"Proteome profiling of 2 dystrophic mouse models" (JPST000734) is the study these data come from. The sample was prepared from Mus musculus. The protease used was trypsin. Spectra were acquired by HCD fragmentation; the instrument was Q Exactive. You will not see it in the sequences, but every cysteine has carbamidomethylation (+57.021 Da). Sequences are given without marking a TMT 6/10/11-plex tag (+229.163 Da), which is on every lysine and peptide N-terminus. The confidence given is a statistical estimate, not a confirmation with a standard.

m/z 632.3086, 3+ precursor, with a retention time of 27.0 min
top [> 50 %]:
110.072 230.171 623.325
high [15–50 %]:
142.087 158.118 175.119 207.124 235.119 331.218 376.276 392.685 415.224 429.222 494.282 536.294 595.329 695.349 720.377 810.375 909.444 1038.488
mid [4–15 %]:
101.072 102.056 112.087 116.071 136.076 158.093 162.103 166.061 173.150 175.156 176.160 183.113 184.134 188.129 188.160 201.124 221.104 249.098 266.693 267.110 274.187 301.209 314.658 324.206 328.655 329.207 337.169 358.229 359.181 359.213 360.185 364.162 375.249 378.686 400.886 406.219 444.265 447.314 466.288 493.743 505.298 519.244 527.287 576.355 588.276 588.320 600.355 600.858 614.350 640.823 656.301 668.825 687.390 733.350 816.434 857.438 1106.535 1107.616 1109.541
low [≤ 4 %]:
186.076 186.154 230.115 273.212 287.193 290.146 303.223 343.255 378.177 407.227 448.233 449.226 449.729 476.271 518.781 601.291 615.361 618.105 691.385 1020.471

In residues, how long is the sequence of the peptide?
Peptide length = 14 residues.

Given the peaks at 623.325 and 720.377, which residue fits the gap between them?
The gap amounts to 97.052; the matching residue is proline (P) at residue mass 97.053.

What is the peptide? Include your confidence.
- TYEPHEVDATQGYR (prob. 0.99)

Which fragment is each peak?
101.072	immonium Q
102.056	immonium E
110.072	immonium H
112.087	immonium R-NH3
136.076	immonium Y
158.093	y1-NH3
175.119	y1
207.124	int PH-CO
230.115	int TQ
230.171	whole tag
235.119	int PH
249.098	int HE-H2O
267.110	int HE
303.223	a1
331.218	b1
364.162	int EPH
378.177	y3-NH3
429.222	b5++
466.288	a2
476.271	b2-H2O
493.743	b6++
494.282	b2
588.276	y10++
595.329	a3
623.325	b3
695.349	y6
720.377	b4
810.375	y7
857.438	b5
909.444	y8
1020.471	y9-H2O
1038.488	y9

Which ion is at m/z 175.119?
That's y1 at m/z 175.119, in other words the last residue (R), charge 1+.

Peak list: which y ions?
y1, y6, y7, y8, y9 and y10.

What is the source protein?
Glycogen [starch] synthase, muscle (Gys1, Q9Z1E4), residues 622 to 635.

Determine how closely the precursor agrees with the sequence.
Against the calculated m/z of 632.3093, the error is -1.1 ppm.